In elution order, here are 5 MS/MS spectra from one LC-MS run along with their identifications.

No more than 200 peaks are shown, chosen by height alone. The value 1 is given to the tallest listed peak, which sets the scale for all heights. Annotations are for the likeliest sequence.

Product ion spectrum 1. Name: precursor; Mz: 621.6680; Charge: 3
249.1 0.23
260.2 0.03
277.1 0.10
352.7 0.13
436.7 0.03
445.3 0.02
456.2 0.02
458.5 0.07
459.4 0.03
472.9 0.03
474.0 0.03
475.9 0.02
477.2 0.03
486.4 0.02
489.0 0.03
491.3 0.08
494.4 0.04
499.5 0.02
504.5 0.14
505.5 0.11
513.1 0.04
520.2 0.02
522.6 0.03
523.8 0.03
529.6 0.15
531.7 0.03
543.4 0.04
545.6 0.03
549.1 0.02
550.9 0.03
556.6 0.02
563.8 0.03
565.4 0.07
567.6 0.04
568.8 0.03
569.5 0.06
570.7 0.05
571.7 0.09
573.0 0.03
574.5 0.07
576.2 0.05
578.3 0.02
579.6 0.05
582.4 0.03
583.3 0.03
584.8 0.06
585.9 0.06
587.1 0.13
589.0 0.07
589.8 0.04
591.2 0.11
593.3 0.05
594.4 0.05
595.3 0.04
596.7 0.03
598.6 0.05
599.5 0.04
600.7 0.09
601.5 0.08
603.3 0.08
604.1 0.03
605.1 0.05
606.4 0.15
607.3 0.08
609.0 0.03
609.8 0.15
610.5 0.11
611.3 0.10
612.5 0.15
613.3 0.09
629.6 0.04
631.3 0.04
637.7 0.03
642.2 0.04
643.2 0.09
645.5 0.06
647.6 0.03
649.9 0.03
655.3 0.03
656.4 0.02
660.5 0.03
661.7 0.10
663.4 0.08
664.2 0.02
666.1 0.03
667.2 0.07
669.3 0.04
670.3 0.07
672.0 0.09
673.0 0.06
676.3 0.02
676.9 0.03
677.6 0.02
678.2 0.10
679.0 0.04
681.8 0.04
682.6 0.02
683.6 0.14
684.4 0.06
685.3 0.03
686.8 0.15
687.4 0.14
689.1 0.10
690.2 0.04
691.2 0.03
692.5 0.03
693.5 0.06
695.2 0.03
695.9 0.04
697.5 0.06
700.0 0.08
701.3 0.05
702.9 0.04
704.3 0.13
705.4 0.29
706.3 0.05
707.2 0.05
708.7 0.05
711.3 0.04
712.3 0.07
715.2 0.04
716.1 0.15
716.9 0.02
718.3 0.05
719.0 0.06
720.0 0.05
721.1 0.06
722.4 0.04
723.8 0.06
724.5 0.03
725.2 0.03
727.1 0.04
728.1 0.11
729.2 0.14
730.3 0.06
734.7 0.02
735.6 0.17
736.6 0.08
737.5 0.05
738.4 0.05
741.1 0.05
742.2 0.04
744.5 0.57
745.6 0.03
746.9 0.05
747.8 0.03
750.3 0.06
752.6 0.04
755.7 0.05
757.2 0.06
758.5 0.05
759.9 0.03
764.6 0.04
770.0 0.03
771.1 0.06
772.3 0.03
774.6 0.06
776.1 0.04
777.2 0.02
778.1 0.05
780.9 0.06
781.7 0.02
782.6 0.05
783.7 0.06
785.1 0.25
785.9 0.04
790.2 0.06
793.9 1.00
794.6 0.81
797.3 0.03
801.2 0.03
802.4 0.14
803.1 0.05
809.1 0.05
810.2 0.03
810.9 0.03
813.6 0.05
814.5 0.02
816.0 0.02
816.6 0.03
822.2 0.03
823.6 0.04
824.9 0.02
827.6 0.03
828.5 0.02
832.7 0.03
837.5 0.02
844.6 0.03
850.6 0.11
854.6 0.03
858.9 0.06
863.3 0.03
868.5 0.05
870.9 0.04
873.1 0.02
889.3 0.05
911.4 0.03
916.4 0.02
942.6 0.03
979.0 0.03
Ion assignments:
686.8: y11++
793.9: y13++
277.1: b2
491.3: b4
609.8: b10++
802.4: b13++
249.1: a2
744.5: y6 or y12++
Sequence: YLVDQDQEKVKQELK (near certain)
Error: +1.9 ppm | Measured neutral mass: 1861.982 Da

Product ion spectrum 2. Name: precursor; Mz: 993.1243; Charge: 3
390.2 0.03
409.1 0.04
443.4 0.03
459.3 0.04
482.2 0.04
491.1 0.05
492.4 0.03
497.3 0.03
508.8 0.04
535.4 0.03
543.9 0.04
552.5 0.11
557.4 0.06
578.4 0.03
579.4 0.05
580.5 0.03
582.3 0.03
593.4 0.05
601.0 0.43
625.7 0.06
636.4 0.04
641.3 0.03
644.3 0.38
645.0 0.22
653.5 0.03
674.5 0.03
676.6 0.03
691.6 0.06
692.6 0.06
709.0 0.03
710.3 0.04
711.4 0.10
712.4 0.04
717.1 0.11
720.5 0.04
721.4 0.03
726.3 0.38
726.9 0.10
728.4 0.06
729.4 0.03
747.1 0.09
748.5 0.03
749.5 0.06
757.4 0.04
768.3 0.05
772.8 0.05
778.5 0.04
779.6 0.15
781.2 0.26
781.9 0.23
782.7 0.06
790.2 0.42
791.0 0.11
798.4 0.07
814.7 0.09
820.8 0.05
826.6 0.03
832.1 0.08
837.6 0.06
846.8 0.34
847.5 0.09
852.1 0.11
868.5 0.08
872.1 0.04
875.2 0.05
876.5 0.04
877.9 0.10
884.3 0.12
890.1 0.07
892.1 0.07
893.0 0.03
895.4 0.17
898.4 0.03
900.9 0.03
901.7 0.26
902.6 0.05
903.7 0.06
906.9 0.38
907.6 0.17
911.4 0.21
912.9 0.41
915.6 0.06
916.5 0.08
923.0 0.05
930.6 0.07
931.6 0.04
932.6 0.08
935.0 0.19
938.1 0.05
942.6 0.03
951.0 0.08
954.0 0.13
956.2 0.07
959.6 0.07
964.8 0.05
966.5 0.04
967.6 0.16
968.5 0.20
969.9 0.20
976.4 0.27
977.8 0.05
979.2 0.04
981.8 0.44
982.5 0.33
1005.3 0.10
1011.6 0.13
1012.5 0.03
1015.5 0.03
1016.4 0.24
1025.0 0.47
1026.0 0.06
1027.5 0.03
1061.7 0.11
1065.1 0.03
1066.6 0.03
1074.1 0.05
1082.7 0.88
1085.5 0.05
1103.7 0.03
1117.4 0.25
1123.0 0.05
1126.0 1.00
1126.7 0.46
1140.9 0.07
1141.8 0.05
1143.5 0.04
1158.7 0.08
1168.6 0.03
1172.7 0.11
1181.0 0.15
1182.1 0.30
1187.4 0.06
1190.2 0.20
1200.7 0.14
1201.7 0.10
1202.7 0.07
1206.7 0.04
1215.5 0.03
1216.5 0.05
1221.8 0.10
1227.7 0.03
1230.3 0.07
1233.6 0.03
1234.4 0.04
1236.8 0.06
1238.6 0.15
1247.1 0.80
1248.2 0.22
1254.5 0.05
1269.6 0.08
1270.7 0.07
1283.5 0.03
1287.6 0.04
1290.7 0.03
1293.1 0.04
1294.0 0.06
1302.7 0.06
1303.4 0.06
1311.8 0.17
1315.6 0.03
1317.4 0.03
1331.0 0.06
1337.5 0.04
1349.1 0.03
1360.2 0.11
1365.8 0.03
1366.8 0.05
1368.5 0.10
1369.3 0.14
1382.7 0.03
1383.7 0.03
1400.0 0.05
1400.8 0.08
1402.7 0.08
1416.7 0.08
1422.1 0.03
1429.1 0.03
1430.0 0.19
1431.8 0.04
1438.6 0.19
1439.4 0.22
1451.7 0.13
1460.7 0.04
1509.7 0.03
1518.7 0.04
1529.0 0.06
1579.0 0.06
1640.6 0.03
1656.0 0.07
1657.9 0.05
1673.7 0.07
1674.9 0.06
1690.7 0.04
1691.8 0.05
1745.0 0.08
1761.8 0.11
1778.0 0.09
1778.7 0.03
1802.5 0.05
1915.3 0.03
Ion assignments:
578.4: y5
778.5: y7
915.6: y8
1016.4: y9
552.5: y10++
601.0: y11++
1287.6: y12
644.3: y12++
726.3: y13++
790.2: y14++
1691.8: y15
846.8: y15++
967.6: y17++
1126.0: y20++
1368.5: y24++
912.9: y24+++
728.4: b6
1690.7: b14
981.8: b17++
1200.7: y11 or b21++
729.4: b6 isotope
Sequence: LENENQSDNNQIQYSPSTHSLTTNSR (near certain)
Error: +2.2 ppm | Measured neutral mass: 2976.351 Da

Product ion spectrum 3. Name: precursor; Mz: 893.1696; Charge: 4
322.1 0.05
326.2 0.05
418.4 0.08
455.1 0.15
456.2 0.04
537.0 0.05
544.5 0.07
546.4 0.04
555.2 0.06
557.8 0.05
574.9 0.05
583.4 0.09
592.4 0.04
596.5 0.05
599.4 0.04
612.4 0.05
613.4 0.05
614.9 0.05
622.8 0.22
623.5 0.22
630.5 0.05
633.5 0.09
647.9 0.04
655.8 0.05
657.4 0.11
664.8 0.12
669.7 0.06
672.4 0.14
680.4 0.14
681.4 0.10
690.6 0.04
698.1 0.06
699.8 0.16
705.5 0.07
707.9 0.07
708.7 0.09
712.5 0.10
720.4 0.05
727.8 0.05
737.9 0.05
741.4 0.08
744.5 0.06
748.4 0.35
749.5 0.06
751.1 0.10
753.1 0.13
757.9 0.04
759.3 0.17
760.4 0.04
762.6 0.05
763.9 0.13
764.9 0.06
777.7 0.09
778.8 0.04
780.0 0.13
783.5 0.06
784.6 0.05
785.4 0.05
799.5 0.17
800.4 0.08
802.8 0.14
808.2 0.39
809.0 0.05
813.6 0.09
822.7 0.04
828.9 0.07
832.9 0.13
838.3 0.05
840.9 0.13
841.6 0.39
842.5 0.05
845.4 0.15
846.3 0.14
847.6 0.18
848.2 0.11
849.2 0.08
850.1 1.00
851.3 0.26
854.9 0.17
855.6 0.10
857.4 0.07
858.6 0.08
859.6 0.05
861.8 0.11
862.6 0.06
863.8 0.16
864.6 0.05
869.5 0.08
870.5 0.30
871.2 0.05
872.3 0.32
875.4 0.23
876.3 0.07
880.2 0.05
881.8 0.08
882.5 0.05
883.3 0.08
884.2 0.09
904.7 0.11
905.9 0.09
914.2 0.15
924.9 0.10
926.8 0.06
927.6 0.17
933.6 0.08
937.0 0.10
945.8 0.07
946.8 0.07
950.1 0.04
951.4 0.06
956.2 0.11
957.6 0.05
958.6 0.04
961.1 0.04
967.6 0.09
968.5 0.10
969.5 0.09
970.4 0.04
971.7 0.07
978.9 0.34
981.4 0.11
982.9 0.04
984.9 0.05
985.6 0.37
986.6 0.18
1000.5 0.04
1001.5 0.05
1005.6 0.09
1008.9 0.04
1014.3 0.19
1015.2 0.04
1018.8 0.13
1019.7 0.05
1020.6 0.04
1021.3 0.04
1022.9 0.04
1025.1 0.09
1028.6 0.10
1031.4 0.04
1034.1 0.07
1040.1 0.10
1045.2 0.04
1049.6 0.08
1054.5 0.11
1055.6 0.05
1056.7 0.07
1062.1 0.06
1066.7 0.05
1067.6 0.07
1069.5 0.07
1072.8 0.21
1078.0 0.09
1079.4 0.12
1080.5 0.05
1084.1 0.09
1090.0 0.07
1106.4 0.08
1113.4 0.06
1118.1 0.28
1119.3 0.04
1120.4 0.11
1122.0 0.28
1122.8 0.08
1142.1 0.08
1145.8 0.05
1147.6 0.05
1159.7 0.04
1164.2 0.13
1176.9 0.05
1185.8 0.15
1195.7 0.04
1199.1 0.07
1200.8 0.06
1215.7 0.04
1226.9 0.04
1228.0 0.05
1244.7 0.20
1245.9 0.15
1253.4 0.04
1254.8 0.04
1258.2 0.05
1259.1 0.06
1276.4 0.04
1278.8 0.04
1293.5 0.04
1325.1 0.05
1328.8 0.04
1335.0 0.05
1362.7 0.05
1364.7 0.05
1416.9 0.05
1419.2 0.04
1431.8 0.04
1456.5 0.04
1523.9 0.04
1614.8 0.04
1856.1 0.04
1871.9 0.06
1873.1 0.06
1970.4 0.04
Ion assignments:
418.4: y4
546.4: y5
633.5: y6
748.4: y7
847.6: y8
904.7: y9
1018.8: y10
1147.6: y11
1244.7: y12
680.4: y13++
850.1: y16++
914.2: y17++
978.9: y18++
1014.3: y19++
1078.0: y20++
1185.8: y22++
657.4: b6
744.5: b7
985.6: b10
1200.8: b12
1328.8: b13
1614.8: b16
808.2: b16++
1871.9: b18
967.6: b10-H2O
968.5: b10-NH3
1054.5: b11-H2O
927.6: b18-H2O++
1040.1: b20-H2O++
872.3: b9 or b17++
749.5: y7 isotope
986.6: b10 isotope
1019.7: y10 isotope
1245.9: y12 isotope
1873.1: b18 isotope
Sequence: SPENTQSGALSQQSQAEQPQNDPENGVDSQLSAK (near certain)
Error: +9.6 ppm | Measured neutral mass: 3568.649 Da

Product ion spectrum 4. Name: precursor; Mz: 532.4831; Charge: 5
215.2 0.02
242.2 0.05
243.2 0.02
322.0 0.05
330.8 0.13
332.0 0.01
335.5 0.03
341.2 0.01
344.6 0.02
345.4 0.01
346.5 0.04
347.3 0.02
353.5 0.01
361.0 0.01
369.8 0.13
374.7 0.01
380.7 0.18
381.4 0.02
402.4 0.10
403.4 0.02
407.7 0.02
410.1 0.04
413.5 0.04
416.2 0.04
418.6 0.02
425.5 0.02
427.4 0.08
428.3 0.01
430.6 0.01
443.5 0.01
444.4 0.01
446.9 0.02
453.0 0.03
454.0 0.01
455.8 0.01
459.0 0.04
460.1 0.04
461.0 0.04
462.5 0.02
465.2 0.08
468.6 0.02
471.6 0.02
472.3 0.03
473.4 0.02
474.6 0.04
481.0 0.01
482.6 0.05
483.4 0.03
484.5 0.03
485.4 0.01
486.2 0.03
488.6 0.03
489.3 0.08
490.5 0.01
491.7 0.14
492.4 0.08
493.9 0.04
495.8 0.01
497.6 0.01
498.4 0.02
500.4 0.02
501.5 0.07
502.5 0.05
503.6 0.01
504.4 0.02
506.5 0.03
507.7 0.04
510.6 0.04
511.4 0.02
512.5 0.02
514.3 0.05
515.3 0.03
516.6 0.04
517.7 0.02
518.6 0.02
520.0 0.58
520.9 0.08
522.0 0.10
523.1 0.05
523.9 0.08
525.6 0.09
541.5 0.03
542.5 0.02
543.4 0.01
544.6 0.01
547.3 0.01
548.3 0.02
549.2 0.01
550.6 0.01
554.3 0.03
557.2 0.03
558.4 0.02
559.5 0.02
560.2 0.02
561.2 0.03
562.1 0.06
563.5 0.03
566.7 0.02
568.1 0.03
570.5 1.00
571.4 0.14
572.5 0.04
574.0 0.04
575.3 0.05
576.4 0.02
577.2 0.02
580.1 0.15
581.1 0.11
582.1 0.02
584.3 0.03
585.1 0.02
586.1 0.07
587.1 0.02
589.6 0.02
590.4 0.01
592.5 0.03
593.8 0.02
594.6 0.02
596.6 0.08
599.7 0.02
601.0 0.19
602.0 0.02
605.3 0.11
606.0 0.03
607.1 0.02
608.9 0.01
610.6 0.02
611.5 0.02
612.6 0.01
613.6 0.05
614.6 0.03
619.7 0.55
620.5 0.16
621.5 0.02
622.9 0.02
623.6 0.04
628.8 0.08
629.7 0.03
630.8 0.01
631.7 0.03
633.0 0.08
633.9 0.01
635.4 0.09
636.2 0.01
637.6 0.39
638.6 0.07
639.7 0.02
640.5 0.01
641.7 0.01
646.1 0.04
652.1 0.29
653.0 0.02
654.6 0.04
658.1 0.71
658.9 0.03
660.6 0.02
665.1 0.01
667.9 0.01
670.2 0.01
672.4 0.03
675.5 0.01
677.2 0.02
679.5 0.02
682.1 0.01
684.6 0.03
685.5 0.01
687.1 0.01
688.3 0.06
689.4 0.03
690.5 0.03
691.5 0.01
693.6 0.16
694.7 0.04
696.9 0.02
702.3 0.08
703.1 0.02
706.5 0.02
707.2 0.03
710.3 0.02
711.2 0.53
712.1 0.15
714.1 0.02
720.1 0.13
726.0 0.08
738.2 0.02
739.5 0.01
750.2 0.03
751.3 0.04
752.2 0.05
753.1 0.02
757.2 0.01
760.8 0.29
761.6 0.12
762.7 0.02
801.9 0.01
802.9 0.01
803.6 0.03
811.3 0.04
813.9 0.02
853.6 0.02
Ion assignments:
575.3: y5
369.8: y6++
520.0: y9++
570.5: y10++
693.6: y12++
658.1: y17+++
242.2: b2
688.3: b6
402.4: b7++
637.6: b11++
711.2: b12++
760.8: b13++
619.7: y11++ or y16+++
576.4: y5 isotope
689.4: b6 isotope
Sequence: LKLEGFDTQKIFVTGQDYNDKAK (near certain)
Error: +3.4 ppm | Measured neutral mass: 2657.379 Da

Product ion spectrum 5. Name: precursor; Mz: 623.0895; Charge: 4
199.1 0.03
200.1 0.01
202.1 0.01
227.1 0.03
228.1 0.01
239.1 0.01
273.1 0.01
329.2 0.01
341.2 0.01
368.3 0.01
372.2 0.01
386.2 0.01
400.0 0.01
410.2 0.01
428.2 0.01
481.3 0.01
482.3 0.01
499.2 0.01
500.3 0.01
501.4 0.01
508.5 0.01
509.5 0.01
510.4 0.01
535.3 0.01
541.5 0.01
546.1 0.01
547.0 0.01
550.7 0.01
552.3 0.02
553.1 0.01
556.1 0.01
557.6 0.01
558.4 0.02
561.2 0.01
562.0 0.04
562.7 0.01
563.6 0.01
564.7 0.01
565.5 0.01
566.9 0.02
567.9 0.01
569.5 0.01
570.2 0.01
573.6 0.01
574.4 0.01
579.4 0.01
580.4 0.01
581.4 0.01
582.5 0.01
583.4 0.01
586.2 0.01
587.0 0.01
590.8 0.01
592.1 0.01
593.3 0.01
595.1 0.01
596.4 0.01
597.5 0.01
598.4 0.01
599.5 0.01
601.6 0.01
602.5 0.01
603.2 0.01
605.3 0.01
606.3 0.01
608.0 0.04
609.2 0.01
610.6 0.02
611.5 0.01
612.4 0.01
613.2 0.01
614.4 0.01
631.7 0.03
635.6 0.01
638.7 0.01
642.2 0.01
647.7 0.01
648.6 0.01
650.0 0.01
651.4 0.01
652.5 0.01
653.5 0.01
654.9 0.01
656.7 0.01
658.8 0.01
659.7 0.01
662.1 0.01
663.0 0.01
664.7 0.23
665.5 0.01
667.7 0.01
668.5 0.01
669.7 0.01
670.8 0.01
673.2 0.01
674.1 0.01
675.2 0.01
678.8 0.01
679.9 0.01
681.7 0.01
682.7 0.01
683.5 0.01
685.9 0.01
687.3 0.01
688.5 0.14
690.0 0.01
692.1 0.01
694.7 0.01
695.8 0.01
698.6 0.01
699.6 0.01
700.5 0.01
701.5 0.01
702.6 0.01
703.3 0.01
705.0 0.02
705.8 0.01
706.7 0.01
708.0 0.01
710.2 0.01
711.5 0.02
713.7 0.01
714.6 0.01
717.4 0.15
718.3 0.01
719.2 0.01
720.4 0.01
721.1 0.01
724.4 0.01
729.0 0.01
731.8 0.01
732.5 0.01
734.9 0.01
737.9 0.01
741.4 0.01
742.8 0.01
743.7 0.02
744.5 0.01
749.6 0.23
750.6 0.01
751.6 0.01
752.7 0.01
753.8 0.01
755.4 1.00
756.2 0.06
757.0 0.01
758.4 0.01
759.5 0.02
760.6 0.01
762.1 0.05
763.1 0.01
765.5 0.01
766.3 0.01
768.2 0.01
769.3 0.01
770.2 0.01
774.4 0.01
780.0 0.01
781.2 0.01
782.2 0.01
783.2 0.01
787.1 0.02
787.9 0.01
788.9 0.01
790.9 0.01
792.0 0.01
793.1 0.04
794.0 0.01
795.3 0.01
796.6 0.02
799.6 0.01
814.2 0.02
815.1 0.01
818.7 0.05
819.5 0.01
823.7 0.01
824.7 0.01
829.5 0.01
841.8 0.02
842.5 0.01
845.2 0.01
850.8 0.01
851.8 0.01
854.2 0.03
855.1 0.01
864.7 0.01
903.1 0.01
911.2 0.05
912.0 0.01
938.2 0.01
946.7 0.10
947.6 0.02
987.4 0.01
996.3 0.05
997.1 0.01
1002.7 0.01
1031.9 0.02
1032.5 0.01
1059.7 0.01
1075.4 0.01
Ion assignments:
762.1: y13++
818.7: y14++
854.2: y15++
911.2: y16++
946.7: y17++
996.3: y18++
664.7: y18+++
688.5: y19+++
717.4: y20+++
227.1: b2
199.1: a2
755.4: y21+++ or a8
Sequence: LINSAVANAINNHGFEHSNLIIK (near certain)
Error: +4.1 ppm | Measured neutral mass: 2488.329 Da

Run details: Species listed for the study: Mesomycoplasma hyopneumoniae J and Mesomycoplasma hyopneumoniae 7448. enzyme=trypsin. Instrument = LTQ Orbitrap Elite; fragmentation = CID. Fragment tolerance: 0.5 m/z.